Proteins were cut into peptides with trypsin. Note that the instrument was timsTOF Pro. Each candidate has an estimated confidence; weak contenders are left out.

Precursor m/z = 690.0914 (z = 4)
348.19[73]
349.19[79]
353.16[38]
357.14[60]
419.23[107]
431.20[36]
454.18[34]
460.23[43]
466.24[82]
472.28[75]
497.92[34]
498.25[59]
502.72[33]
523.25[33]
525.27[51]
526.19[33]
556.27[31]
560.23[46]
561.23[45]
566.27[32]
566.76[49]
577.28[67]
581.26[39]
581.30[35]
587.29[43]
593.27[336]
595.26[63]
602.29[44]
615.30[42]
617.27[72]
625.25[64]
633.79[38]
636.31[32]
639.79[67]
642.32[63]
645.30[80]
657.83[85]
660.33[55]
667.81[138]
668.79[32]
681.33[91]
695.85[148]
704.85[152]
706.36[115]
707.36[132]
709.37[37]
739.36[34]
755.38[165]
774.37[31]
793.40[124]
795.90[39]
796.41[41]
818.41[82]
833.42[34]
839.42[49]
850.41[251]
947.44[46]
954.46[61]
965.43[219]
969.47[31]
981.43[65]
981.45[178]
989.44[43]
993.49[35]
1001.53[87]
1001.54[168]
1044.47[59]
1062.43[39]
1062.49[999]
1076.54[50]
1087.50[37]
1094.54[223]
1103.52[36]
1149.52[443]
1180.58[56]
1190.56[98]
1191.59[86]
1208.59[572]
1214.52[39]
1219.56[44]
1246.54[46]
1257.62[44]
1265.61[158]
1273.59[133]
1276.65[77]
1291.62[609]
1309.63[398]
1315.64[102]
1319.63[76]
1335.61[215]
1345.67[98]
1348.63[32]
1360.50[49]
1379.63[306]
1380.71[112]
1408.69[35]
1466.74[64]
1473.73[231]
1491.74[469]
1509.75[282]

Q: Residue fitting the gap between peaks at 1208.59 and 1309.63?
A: Gap: 101.04 | Match: threonine (T) | Residue mass: 101.05

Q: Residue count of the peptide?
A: Peptide length = 27 residues.

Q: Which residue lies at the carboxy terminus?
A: That is lysine (K).

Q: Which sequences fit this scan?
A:
  TNHIGHTGYLNTVTVSPDGSLC(pam)ASGGK	firm

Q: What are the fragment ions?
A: 348.19 [y4], 353.16 [b3], 419.23 [y5], 466.24 [b4], 566.27 [y12-H2O++], 593.27 [y6], 636.31 [y25++++], 642.32 [b6-H2O], 660.33 [b6], 695.85 [b13-H2O++], 704.85 [b13++], 706.36 [y7], 755.38 [b14++], 793.40 [y8], 795.90 [b15-H2O++], 839.42 [b16-H2O++], 850.41 [y9], 947.44 [y10-H2O], 954.46 [b18++], 965.43 [y10], 981.45 [b9], 1044.47 [y11-H2O], 1062.49 [y11], 1076.54 [b10-H2O], 1094.54 [b10], 1149.52 [y12], 1180.58 [a11], 1190.56 [b11-H2O], 1208.59 [b11], 1291.62 [b12-H2O], 1309.63 [b12], 1319.63 [y26-H2O++], 1380.71 [a13], 1408.69 [b13], 1491.74 [b14-H2O], 1509.75 [b14]